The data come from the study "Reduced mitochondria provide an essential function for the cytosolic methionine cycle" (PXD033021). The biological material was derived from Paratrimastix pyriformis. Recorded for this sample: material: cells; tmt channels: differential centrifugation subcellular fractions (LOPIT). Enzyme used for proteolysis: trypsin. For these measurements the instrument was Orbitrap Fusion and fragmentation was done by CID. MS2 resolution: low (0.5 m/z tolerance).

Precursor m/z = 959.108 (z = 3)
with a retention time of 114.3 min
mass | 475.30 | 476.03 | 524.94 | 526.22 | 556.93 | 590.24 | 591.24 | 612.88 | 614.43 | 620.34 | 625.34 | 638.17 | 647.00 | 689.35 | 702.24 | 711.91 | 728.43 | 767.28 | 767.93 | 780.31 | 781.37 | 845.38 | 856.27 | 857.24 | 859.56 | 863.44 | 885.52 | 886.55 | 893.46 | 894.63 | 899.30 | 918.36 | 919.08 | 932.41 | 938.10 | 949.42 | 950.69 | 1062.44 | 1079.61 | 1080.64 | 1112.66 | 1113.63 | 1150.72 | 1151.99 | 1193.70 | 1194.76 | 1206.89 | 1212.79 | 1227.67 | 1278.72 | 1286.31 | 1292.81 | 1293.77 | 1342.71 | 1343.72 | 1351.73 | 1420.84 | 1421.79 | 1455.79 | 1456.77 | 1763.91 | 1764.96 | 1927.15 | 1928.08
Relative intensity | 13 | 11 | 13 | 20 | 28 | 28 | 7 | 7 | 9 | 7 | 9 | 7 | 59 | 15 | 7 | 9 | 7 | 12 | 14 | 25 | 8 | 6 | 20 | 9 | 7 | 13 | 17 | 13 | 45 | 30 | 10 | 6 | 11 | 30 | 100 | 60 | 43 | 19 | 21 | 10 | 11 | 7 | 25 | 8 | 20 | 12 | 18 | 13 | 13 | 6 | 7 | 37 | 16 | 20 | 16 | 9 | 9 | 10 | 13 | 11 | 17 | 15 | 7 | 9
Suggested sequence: [+229.1629]-ENFC[+57.0215]IGENVQLDDYPYVHM[+15.9949]MR (prob. 50%); or [+229.1629]-ENFC[+57.0215]IGENVQLDDYPYVHMM[+15.9949]R (prob. 45%)
Protein: Uncharacterized protein (PAPYR_6440, A0ABQ8UF94); Taxon: Paratrimastix pyriformis
Peak labels for the leading candidate: 590.24 (y4+); 689.35 (y5+); 949.42 (y7+); 475.30 (y7++); 1112.66 (y8+); 556.93 (y8++); 1227.67 (y9+); 614.43 (y9++); 1342.71 (y10+); 1455.79 (y11+); 728.43 (y11++); 899.30 (y14++); 620.34 (b3+); 780.31 (b4+); 893.46 (b5+); 950.69 (b6+); 1079.61 (b7+); 1193.70 (b8+); 1292.81 (b9+); 647.00 (b9++); 1420.84 (b10+); 767.28 (b11++); 1763.91 (b13+); 1927.15 (b14+); 1062.44 (b7-NH3+); 932.41 (y7-NH3+ or b6-H2O+); 591.24 (y4+ 13C); 781.37 (b4+ 13C); 894.63 (b5+ 13C); 1080.64 (b7+ 13C); 1113.63 (y8+ 13C); 1194.76 (b8+ 13C); 1293.77 (b9+ 13C); 1343.72 (y10+ 13C); 1421.79 (b10+ 13C); 1456.77 (y11+ 13C); 1764.96 (b13+ 13C); 1928.08 (b14+ 13C)